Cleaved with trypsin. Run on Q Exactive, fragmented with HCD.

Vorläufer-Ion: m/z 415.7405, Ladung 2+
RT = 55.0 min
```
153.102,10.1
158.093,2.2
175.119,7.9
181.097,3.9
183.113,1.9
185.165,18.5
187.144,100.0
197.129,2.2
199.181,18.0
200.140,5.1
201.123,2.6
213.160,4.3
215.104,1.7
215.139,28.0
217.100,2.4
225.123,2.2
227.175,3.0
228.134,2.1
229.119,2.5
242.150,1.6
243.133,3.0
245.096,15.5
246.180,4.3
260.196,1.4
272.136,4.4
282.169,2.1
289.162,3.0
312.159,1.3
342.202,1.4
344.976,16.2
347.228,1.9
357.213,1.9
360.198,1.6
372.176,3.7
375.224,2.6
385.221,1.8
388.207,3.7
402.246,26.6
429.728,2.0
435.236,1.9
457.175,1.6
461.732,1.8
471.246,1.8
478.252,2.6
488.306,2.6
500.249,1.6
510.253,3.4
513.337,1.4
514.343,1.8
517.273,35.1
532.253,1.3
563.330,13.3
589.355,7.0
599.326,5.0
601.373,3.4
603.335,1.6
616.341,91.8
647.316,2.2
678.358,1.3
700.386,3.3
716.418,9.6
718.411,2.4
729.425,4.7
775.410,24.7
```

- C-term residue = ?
  Arginine (R).

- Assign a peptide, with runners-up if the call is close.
  TLVDLNR, confident, 99%

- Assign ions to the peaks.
  187.144 → a2
616.341 → y5
517.273 → y4
215.139 → b2
402.246 → y3
185.165 → internal LV-CO
175.119 → y1
200.140 → internal LN-CO
729.425 → y6
272.136 → y2-NH3
213.160 → internal LV
289.162 → y2
201.123 → internal DL-CO
229.119 → internal DL
197.129 → b2-H2O
158.093 → y1-NH3
228.134 → internal LN
385.221 → y3-NH3
215.104 → internal VD
500.249 → y4-NH3

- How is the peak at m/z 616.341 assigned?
  m/z: 616.341 | Ion: y5 | Description: the last 5 residues (VDLNR), charge 1+

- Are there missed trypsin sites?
  The peptide contains none.